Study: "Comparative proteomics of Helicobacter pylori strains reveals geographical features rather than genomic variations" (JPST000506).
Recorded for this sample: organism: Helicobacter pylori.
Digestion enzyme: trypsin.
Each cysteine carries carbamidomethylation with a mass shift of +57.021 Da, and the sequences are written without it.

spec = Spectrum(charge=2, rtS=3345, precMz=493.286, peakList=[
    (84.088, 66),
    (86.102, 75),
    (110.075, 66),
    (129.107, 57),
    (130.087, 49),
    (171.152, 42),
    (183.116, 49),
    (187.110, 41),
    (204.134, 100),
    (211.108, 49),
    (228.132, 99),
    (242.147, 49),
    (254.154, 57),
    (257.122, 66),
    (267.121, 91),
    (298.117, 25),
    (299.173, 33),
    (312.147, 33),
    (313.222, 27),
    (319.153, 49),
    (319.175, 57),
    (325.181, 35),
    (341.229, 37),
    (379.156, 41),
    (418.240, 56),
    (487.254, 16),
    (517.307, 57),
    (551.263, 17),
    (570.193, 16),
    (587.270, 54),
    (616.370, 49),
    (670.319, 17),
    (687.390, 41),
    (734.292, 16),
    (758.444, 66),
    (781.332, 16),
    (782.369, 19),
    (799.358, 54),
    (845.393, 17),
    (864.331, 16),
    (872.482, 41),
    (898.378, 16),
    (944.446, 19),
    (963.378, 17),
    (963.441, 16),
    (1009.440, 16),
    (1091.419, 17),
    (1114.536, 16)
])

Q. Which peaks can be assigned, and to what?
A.
204.134: y2+
517.307: y5+
616.370: y6+
687.390: y7+
758.444: y8+
872.482: y9+
228.132: b2+
299.173: b3+
130.087: y1-NH3+
187.110: y2-NH3+
211.108: b2-NH3+

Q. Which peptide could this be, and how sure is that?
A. LNAAVVVDGK
Chance of being right: 0.99

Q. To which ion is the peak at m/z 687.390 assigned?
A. The ion at m/z 687.390 is y7+, corresponding to the last 7 residues (AVVVDGK), charge 1+.

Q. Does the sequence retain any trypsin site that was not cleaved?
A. Count: 0.

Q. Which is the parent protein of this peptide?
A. Flagellar M-ring protein (BB413_03765, A0A2A6XDU5, Helicobacter pylori), residues 364 to 373 (shared; other genes: 17).

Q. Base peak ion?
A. You are looking at y2+ at m/z 204.134, which corresponds to the last 2 residues (GK), charge 1+.